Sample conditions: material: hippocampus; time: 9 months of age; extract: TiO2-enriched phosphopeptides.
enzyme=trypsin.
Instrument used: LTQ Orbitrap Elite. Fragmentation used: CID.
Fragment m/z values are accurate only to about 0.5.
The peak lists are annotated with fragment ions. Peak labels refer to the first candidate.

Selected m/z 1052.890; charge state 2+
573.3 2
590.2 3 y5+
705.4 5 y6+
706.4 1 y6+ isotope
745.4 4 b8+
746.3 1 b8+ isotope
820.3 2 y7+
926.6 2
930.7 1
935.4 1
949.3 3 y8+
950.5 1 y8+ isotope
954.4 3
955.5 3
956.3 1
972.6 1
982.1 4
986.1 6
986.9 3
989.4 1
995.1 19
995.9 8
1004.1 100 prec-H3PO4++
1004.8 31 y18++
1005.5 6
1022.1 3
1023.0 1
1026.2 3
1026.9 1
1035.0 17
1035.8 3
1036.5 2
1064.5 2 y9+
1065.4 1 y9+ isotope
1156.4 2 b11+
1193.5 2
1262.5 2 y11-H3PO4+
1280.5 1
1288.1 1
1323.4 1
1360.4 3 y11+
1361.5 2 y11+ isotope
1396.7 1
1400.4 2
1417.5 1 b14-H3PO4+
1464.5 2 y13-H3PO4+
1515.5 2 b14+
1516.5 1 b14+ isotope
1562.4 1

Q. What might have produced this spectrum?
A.
* PGVTSTSDS[+79.9663]EDEDDQEGEK: highly likely, 90%
* PGVTSTS[+79.9663]DSEDEDDQEGEK: less likely, 5%
These differ only in where the modification sits.

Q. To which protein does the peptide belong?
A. PC4 and SFRS1-interacting protein (Psip1, Q99JF8), residues 266 to 284.

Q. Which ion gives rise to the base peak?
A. m/z 1004.1 = prec-H3PO4++; the whole peptide after loss of phosphoric acid.

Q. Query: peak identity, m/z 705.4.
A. m/z 705.4 is assigned as y6+, that is, the last 6 residues (DQEGEK), charge 1+.

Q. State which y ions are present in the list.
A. y5, y6, y7, y8, y9, y11 and y18.